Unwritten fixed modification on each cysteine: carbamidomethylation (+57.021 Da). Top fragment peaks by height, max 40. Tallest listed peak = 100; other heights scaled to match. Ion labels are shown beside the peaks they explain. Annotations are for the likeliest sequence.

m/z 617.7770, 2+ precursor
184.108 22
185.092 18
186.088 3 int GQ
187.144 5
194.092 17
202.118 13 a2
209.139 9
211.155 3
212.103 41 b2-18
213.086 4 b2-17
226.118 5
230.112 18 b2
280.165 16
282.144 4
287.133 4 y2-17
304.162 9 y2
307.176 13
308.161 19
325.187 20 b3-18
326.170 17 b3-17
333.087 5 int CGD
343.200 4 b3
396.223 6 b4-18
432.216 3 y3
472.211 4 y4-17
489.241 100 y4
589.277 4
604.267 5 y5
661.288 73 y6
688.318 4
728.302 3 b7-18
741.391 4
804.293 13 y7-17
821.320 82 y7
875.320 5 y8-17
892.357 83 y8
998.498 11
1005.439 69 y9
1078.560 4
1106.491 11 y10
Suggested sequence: QTLACGDGQER
Confidence in the match: 0.99
Modifications: only the fixed ones | Molecular formula: C47H79N17O20S | Calculated monoisotopic mass: 1233.5408 Da | Mass error: -1.1 ppm | Share of listed intensity explained: 79% | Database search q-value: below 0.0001 | Species: Leishmania mexicana | Neutral mass: 1233.539 Da | Order not fixed by the main ion series: E10-R11

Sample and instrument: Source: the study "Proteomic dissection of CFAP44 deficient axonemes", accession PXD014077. This sample is of Leishmania mexicana MHOM/GT/2001/U1103 origin. Recorded for this sample: strain: MHOM/GT/2001/U1103 Cas9 T7; material: flagellar skeletons (axonemes) of promastigotes; genotype: parental (Cas9 T7); extract: detergent- and salt-insoluble flagellar skeleton fraction. Proteolytic enzyme: trypsin. The spectra come from Q Exactive, and fragmentation was by HCD.